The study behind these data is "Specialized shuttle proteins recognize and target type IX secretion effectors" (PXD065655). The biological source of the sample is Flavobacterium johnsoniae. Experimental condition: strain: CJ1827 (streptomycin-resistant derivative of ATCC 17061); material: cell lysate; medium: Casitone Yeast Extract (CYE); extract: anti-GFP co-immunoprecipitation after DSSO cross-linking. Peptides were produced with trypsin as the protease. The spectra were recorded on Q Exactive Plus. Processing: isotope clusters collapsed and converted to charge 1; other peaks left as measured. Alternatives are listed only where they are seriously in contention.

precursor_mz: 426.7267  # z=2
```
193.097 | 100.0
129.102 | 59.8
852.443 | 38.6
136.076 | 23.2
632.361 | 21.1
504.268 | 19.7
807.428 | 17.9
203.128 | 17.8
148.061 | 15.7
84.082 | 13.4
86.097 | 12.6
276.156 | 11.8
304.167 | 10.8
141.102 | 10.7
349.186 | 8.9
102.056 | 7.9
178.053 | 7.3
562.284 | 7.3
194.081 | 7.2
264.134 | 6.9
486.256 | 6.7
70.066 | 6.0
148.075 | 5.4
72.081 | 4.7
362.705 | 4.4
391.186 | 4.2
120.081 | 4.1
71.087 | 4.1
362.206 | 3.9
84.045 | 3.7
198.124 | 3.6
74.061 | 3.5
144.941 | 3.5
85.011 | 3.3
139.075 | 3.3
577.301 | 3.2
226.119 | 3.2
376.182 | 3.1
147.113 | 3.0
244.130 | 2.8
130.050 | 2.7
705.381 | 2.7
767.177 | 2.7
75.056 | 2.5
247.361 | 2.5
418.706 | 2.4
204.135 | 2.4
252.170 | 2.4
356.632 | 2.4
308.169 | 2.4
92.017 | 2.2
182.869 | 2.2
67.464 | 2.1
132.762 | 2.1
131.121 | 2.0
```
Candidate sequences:
1. GYKIEDK, 0.50
2. YGKIDEK, 0.10
Neutral mass: 851.439 Da
Assigned peaks for the first candidate: a2 at 193.097, y1-H2O at 129.102, precursor at 852.443, immonium Y at 136.076, y5 at 632.361, y4 at 504.268, immonium K-NH3 at 84.082, immonium L/I at 86.097, b3 at 349.186, immonium E at 102.056, y4-H2O at 486.256, y3 at 391.186, immonium E-H2O at 84.045, y1 at 147.113, y2-H2O at 244.130, y5-NH3²⁺ at 308.169